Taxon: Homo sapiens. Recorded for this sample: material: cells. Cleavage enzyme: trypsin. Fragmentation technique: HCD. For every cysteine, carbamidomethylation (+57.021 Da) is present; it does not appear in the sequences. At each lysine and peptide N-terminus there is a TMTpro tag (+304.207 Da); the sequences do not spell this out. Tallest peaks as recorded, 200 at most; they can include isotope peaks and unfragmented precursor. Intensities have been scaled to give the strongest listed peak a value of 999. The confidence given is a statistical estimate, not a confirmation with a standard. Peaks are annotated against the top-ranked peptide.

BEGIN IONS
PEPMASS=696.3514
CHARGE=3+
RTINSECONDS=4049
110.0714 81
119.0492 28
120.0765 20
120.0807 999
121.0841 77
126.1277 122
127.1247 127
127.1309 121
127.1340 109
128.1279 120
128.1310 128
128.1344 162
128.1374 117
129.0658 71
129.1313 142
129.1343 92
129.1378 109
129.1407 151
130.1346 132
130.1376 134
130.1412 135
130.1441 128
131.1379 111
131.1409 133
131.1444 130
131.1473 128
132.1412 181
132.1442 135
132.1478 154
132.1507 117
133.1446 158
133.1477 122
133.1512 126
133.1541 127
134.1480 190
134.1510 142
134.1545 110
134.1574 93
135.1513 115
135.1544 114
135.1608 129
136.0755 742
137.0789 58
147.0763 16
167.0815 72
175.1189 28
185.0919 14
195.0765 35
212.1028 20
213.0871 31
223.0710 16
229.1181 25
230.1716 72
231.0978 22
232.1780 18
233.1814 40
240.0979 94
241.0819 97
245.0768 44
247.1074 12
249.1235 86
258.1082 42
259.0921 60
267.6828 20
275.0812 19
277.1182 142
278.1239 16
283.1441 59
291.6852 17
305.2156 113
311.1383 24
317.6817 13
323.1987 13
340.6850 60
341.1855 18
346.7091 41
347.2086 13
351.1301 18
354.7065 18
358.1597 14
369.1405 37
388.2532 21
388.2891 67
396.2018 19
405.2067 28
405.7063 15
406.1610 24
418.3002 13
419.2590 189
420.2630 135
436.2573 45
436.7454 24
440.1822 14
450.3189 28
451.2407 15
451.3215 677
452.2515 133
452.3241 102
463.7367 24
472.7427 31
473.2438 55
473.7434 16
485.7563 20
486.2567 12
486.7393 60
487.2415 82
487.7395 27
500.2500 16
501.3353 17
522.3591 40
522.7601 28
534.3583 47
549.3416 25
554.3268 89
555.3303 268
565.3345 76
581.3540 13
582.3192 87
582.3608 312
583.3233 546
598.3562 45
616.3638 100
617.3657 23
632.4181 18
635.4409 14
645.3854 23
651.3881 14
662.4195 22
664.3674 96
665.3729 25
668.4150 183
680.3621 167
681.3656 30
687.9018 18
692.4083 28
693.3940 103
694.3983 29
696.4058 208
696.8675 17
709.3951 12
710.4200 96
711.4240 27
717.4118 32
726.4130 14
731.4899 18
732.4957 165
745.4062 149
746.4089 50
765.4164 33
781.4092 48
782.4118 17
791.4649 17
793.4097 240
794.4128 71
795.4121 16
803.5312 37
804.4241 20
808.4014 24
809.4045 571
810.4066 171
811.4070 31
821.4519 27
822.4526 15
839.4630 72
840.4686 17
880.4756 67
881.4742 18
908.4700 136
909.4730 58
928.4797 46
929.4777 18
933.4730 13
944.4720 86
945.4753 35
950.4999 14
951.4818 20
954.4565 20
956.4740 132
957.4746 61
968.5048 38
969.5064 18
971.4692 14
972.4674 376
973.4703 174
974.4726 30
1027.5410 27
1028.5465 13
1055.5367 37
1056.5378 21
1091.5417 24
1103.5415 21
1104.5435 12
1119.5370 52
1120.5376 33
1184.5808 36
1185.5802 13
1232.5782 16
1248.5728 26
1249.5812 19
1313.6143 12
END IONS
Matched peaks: 120.08 [imm(F)]; 136.08 [imm(Y)]; 451.32 [y1]; 809.40 [b4]; 972.47 [b5]; 582.36 [y2]; 134.15 [reporter ion]; 132.14 [reporter ion]; 973.47 [b5 isotope]; 810.41 [b4 isotope]; 680.36 [b3]; 128.13 [reporter ion]; 133.14 [reporter ion]; 132.15 [reporter ion]; 129.14 [reporter ion]; 745.41 [b4-64]; 277.12 [internal FE]; 129.13 [reporter ion]; 134.15 [reporter ion]; 908.47 [b5-64]; 130.14 [reporter ion]; 132.14 [reporter ion]; 130.14 [reporter ion]; 131.14 [reporter ion]; 452.25 [b1]; 130.13 [reporter ion]; 131.14 [reporter ion]; 135.16 [reporter ion]; 128.13 [reporter ion]; 130.14 [reporter ion]; 131.15 [reporter ion]; 127.12 [reporter ion]; 133.15 [reporter ion]; 133.15 [reporter ion]; 133.15 [reporter ion]; 126.13 [reporter ion]; 127.13 [reporter ion]; 128.13 [reporter ion]; 132.15 [reporter ion]; 128.14 [reporter ion]; 135.15 [reporter ion]; 135.15 [reporter ion]; 305.22 [cleaved tag]; 131.14 [reporter ion]; 134.15 [reporter ion]; 127.13 [reporter ion]; 129.14 [reporter ion]; 693.39 [y3-17]; 452.32 [y1 isotope]; 616.36 [b3-64]; 241.08 [internal EE-18]; 710.42 [y3]; 240.10 [internal EQ-18]; 134.16 [reporter ion]; 129.13 [reporter ion]; 944.47 [a5]; 249.12 [internal FE-28]; 121.08 [imm(F) isotope]; 565.33 [b2]; 839.46 [y4]; 259.09 [internal EE]; 283.14 [internal YF-28]; 909.47 [b5-64 isotope]; 137.08 [imm(Y) isotope]; 1119.54 [b6]; 746.41 [b4-64 isotope]; 781.41 [a4]; 245.08 [internal DE]; 258.11 [internal EQ]; 968.50 [y5]; 1055.54 [b6-64]; 1184.58 [b7-64]; 945.48 [a5 isotope]; 1120.54 [b6 isotope]; 811.41 [b4 2nd isotope]; 974.47 [b5 2nd isotope]; 681.37 [b3 isotope]; 694.40 [y3-17 isotope]; 692.41 [y3-18]; 711.42 [y3 isotope]; 821.45 [y4-18]; 1248.57 [b7]; 229.12 [internal LD]; 1091.54 [a6]; 311.14 [internal YF]; 406.16 [internal FEE]; 617.37 [b3-64 isotope]; 231.10 [internal EE-28]; 1056.54 [b6-64 isotope]; 954.46 [b5-18]; 951.48 [y5-17]; 1249.58 [b7 isotope]; 969.51 [y5 isotope]; 501.34 [b2-64]; 840.47 [y4 isotope]; 782.41 [a4 isotope]; 291.69 [y2^2]; 278.12 [internal FE isotope]; 822.45 [y4-18 isotope]; 440.18 [internal EYF]; 950.50 [y5-18]; 358.16 [internal LDE]; 1185.58 [b7-64 isotope]
What it could be:
1) M(+15.99)LDEYFEEQMK (99%)
Formula: C80[13C]14H145N15[15N]4O29S2; Precursor mass error: +3.6 ppm; Backbone bonds with an ion: 10 of 10; From protein: Probable ATP-dependent RNA helicase DDX27 (DDX27, Q96GQ7); Location: 345-355; Species: Homo sapiens; Order not fixed by the main ion series: none